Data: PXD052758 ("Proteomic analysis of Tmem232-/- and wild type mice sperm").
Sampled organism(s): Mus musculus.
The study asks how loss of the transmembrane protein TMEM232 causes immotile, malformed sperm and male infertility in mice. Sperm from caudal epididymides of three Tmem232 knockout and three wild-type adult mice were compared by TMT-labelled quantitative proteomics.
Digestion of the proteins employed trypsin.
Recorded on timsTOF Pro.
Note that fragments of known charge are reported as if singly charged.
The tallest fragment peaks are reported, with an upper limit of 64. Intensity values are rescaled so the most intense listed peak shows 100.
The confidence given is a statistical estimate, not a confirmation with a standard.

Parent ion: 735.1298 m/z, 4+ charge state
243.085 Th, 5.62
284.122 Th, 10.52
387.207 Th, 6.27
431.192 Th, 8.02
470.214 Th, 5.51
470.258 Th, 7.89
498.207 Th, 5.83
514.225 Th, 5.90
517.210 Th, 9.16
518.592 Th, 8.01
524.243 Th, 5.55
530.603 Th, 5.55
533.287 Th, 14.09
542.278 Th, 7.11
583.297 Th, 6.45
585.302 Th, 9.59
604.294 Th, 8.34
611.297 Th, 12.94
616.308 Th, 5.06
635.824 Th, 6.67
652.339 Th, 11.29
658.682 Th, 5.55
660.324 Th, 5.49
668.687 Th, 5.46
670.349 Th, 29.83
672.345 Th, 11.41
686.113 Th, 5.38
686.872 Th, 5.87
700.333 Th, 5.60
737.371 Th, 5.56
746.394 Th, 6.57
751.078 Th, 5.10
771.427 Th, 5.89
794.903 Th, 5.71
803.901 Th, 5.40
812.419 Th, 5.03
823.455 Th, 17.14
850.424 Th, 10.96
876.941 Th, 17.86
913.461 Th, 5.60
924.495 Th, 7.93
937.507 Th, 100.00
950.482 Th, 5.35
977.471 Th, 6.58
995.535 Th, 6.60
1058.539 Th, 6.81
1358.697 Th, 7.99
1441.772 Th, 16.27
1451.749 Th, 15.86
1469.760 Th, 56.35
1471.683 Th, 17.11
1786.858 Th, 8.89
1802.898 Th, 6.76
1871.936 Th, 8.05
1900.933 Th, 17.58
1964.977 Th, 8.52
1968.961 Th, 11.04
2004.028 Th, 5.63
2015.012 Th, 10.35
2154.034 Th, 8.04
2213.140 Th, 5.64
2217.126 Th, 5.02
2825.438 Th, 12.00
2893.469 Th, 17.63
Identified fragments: 533.287 y5, 670.349 y6, 937.507 y9, 1900.933 y18, 498.207 b4, 611.297 b5, 823.455 b7, 924.495 b8, 1469.760 b13, 876.941 b16^2+, 950.482 b17^2+, 652.339 y6-18, 794.903 y15-17^2+, 1451.749 b13-18, 470.214 a4, 583.297 a5, 1441.772 a13, 284.122 internal PAD, 387.207 internal C(cam)LL, 431.192 internal PADF
Potential peptides:
- LSHC(cam)LLVTLASHHPADFTPAVHASLDK (probable, 90%)
Modified residues: carbamidomethylation on C4 | Elemental formula: C131H205N37O38S | Mass error: -2.2 ppm | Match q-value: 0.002 | Cleavage: one end was not made by the enzyme